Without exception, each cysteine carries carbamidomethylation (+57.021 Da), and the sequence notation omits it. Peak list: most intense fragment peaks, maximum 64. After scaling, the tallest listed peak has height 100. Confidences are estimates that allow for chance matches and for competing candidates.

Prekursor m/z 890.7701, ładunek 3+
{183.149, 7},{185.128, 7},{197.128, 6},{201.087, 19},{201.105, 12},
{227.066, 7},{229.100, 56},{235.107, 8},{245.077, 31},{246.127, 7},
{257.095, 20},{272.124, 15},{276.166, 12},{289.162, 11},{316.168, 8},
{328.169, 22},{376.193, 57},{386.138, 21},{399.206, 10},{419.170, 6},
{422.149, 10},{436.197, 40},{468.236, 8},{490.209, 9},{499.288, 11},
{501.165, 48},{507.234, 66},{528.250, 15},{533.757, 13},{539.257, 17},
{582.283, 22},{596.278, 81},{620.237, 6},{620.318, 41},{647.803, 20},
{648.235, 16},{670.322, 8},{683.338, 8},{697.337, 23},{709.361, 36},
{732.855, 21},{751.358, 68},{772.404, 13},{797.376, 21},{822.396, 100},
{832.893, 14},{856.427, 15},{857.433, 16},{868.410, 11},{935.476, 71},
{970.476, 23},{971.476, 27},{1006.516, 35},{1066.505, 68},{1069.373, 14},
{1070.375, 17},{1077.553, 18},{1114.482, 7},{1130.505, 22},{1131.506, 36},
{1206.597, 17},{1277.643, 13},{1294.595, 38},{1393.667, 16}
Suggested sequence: KGDVVCIYMPMVAEAAIAMLACTR
Reliability: 0.99
Competing matches: none found
PTMs: only the fixed ones
Intensity explained: 58%
Source protein: Acetyl-coenzyme A synthetase (acs, B6EN99)
Residues: 131-154
Species: Aliivibrio salmonicida
Observed mass: 2669.288 Da
Stretches of unproven order: K1-V5, C6-I7, T23-R24
Annotation: 822.396: y7 | 751.358: y6 | 1066.505: b9 | 507.234: y4 | 229.100: int(MP) | 620.318: y5 | 436.197: y3 | 1294.595: b11 | 1006.516: y9 | 697.337: b12++ | 582.283: b10++ | 328.169: int(PMV) | 732.855: b13++ | 797.376: b14++ | 647.803: b11++ | 201.087: int(AE) | 1077.553: y10 | 1206.597: y11 | 1393.667: b12 | 528.250: int(PMVAE) | 272.124: int(GDV) | 832.893: b15++ | 1277.643: y12 | 772.404: b7 | 533.757: b9++ | 276.166: y2 | 201.105: int(MP-CO) | 868.410: b16++ | 499.288: b5 | 399.206: int(PMVA) | 490.209: y4-NH3 | 316.168: int(IAM) | 468.236: b8++ | 185.128: int(AI) | 419.170: y3-NH3

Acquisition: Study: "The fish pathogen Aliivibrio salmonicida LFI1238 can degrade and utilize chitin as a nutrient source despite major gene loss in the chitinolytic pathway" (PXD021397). The sample originates from Aliivibrio salmonicida LFI1238. Peptides were generated by digestion with trypsin. Note that the data were acquired on Q Exactive with HCD fragmentation.